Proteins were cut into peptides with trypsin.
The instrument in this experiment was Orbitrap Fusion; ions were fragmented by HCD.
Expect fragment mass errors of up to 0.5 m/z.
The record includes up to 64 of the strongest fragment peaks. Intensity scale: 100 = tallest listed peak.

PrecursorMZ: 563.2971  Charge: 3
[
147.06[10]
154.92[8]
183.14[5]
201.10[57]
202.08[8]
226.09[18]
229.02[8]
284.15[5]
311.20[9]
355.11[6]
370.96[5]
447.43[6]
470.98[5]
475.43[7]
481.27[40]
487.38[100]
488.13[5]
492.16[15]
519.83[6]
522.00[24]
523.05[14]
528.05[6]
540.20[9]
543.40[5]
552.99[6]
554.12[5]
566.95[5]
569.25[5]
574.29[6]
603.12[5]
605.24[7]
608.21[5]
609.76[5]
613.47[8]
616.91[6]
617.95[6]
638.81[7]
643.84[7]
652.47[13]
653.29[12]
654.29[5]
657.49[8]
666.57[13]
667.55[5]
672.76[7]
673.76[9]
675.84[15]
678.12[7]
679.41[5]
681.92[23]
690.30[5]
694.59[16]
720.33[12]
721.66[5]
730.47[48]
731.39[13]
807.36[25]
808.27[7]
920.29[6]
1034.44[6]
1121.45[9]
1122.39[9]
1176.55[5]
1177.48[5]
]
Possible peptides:
#1 DLPGALSNLSDLHAHK, high
Modifications: none; Chemical formula: C73H118N22O24; Precursor mass error: +0.3 ppm; Share of listed intensity explained: 51%; Backbone bonds with an ion: 11 of 15; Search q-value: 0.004; Peptide ends: one end was not made by the enzyme; Order taken from the database: D1-L2, G4-A5, N8-L9, H13-A14
Explained peaks: y1+ (147.06); a2+ (201.10); b2+ (229.02); y2+ (284.15); y14-H2O+++ (481.27); y14+++ (487.38); y4+ (492.16); y5+ (605.24); y11++ (617.95); y13-H2O++ (672.76); y13++ (681.92); y6+ (720.33); y14++ (730.47); y7+ (807.36); y7+ M+1 (808.27); y9+ (1034.44); y10+ (1121.45)